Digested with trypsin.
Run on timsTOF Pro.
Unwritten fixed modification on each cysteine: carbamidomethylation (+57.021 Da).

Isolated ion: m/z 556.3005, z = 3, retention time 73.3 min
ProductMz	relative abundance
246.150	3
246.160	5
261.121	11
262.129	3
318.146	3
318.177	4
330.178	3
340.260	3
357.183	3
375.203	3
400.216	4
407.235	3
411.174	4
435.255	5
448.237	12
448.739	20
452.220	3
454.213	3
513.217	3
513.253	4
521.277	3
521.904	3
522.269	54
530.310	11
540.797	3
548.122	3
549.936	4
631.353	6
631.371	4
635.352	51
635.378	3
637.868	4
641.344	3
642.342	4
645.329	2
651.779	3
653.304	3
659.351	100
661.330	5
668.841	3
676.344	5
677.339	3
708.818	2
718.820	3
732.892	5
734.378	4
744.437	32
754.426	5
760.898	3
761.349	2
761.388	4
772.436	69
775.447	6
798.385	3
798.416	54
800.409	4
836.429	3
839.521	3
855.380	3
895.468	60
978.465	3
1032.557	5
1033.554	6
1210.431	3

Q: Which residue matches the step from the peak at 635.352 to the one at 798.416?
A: For a gap of 163.064, the match is tyrosine (Y), with residue mass 163.063.

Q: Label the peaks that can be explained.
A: 246.160 y2 | 318.177 y5^2 | 330.178 b5^2 | 357.183 y3-H2O | 375.203 y3 | 435.255 b7^2 | 448.237 y7^2 | 521.277 int(PYLF) | 522.269 y4 | 530.310 b4 | 631.353 a5 | 635.352 y5 | 641.344 b5-H2O | 659.351 b5 | 744.437 a6 | 754.426 b6-H2O | 772.436 b6 | 798.416 y6 | 895.468 y7 | 1032.557 b8 | 1033.554 b8 isotope

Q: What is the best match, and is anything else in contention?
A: RPLYEIPYLFEAR, probability 99%

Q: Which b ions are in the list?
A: b4, b5, b6, b7 and b8.

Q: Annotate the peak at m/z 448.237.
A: m/z 448.237, ion y7^2, the last 7 residues (PYLFEAR), charge 2+.

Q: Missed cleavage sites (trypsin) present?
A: None present.